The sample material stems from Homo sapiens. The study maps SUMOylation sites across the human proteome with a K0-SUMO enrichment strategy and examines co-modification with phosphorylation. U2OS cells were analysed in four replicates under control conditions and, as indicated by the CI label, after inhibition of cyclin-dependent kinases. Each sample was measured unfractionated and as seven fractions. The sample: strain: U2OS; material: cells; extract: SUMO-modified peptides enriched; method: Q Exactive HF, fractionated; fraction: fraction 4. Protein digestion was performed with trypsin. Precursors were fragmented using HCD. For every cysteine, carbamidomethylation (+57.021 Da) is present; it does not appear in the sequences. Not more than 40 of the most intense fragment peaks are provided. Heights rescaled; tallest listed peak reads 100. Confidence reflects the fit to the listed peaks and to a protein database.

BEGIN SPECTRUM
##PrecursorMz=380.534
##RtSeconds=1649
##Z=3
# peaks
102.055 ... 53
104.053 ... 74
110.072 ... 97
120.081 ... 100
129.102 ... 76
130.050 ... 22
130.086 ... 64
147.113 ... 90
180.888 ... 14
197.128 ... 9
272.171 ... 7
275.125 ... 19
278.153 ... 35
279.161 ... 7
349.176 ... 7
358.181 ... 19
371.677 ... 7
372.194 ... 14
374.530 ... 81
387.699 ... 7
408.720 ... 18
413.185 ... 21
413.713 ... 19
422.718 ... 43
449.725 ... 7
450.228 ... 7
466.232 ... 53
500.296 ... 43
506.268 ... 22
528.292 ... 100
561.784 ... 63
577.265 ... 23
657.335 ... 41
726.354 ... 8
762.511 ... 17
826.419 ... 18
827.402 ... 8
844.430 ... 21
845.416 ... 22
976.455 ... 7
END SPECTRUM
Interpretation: QLRFESTMK (almost certain)
Mods: none; Elemental formula: C49H82N14O15S; Calculated monoisotopic mass: 1138.5805 Da; Intensity explained: 69%; Bond coverage: 6 of 8; From protein: Caspase-14 (CASP14, P31944); Protein positions: 45-53; Residues the ladder does not order: F4-E5, S6-T7
Interpreted peaks:
- 102.055: Imm-E
- 104.053: Imm-M
- 120.081: Imm-F
- 129.102: y1-H2O
- 130.086: y1-NH3
- 147.113: y1
- 278.153: y2
- 371.677: y6++
- 372.194: b6-H2O++
- 374.530: parent-H2O+++
- 422.718: b7-H2O++
- 449.725: y7++
- 450.228: y7++ M+1
- 466.232: y4
- 506.268: y8++
- 528.292: b4-NH3
- 577.265: y5-H2O
- 657.335: b5-NH3
- 844.430: b7-H2O
- 845.416: b7-NH3
- 976.455: b8-NH3